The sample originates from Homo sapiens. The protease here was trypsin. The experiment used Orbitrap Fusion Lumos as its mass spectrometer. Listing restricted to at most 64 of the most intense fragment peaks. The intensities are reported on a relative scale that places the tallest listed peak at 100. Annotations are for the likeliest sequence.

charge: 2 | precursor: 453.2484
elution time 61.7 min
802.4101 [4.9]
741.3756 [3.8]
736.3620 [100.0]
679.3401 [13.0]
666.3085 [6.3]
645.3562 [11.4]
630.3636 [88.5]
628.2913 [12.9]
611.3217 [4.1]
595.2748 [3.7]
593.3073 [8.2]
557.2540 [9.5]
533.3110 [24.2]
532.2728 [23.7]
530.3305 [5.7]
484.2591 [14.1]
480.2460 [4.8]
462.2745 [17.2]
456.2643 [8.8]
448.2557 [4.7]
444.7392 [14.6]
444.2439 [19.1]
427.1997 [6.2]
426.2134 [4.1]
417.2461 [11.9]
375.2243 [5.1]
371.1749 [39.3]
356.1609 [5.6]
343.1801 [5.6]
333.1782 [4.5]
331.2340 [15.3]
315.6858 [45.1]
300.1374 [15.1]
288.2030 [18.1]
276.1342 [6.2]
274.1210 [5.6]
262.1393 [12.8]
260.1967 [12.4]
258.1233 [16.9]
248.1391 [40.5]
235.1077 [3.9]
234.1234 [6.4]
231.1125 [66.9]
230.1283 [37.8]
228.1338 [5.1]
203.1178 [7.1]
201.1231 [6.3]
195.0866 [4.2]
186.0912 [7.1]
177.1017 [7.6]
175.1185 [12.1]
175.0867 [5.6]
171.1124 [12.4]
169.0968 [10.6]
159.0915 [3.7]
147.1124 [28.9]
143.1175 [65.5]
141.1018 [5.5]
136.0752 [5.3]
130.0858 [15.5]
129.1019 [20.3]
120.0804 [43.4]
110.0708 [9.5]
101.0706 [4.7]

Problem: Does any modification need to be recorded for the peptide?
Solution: No, none.

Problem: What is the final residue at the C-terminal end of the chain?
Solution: Lysine (K).

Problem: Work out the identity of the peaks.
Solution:
101.0706	a1+
120.0804	immonium F
129.1019	y1-H2O+
130.0858	y1-NH3+
141.1018	int PA-CO
147.1124	y1+
169.0968	int PA
248.1391	a2+
258.1233	b2-H2O+
260.1967	y2+
274.1210	int AMA
276.1342	b2+
300.1374	int PAM
315.6858	y6++
331.2340	y3+
356.1609	b3-NH3+
371.1749	int PAMA
426.2134	b4-H2O+
427.1997	b4-NH3+
444.2439	prec-H2O++
444.7392	prec-NH3++
462.2745	y4+
484.2591	int PAMAL
533.3110	y5+
557.2540	b5-H2O+
628.2913	b6-H2O+
630.3636	y6+
741.3756	b7-H2O+

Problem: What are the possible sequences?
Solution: QFPAMALK
Reliability: 99%

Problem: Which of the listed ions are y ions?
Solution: y1, y2, y3, y4, y5 and y6.